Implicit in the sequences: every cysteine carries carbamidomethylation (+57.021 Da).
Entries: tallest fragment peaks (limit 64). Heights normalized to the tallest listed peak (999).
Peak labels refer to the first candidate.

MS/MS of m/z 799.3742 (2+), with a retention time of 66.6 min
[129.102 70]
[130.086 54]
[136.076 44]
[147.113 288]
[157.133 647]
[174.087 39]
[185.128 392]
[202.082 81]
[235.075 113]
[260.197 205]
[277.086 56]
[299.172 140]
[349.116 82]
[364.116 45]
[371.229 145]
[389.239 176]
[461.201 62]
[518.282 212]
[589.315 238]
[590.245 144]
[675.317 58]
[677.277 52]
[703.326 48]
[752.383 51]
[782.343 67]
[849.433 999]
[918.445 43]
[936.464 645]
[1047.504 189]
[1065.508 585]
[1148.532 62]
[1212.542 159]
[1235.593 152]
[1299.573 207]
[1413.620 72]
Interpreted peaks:
147.11  y1 +K
260.20  y2 +L
389.24  y3 +E
518.28  y4 +E
589.32  y5 +A
752.38  y6 +Y
849.43  y7 +P
936.46  y8 +S
1065.51  y9 +E
1212.54  y10 +M(ox)
1299.57  y11 +S
1413.62  y12 +N
185.13  b2 +AL
299.17  b3 +N
129.10  y1-H2O
130.09  y1-NH3
371.23  y3-H2O
1047.50  y9-H2O
157.13  a2
174.09  int(NS-CO)
202.08  int(NS)
235.08  int(SM(ox))
277.09  int(M(ox)E)
349.12  int(NSM(ox))
364.12  int(SM(ox)E)
461.20  int(PYAE)
590.25  int(PYAEE)
703.33  int(PYAEEL)
136.08  imm. Y
Sequence: ALNSM(ox)ESPYAEELK (confidence 99%)
Modifications: oxidation on M5
Chemical formula: C68H108N16O26S
Monoisotopic mass: 1596.7341 Da
Precursor error: -0.2 ppm
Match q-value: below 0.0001
Taxon: Chlamydomonas reinhardtii
Order not shown by the fragments: A1-L2

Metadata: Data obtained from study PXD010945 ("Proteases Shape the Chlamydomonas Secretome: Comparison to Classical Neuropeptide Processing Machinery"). organism=Chlamydomonas reinhardtii. Sample conditions: material: soluble secretome of mating gametes; extract: SDS-PAGE gel slice, tryptic digest. enzyme=trypsin. The spectra were recorded on Orbitrap Fusion.